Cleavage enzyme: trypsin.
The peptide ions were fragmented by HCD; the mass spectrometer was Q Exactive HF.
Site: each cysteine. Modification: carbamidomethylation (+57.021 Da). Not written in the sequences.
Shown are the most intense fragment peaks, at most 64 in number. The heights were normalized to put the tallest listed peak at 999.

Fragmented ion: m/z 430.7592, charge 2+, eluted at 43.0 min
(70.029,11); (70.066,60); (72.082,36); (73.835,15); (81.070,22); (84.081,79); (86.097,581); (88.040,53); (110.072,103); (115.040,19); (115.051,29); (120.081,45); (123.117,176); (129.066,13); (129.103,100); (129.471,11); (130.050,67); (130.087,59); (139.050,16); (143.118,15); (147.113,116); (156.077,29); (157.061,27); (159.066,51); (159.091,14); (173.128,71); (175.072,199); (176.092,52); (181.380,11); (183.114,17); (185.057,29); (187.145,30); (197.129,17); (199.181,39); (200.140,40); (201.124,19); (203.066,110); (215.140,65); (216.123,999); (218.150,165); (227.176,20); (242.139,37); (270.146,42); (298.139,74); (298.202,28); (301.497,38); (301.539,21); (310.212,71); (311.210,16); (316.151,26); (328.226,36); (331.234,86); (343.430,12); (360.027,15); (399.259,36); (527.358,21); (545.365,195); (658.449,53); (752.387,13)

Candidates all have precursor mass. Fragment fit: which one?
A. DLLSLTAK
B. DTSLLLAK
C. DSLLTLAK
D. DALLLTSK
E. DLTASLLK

Choice C (DSLLTLAK). Matching b and y ions: 2 for A, 3 for B, 7 for C, 1 for D and 1 for E.

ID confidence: 0.99
Peaks accounted for: 147.11 y1; 218.15 y2; 331.23 y3; 545.37 y5; 658.45 y6; 203.07 b2; 316.15 b3; 129.10 y1-H2O; 130.09 y1-NH3; 200.14 y2-H2O; 201.12 y2-NH3; 527.36 y5-H2O; 185.06 b2-H2O; 298.14 b3-H2O; 88.04 a1; 175.07 a2; 187.15 LT-CO internal; 197.13 LT-H2O internal; 199.18 LL-CO internal; 215.14 LT internal; 227.18 LL internal; 310.21 LLT-H2O internal; 328.23 LLT internal; 399.26 LTLA internal; 84.08 K-NH3 immonium; 86.10 L/I immonium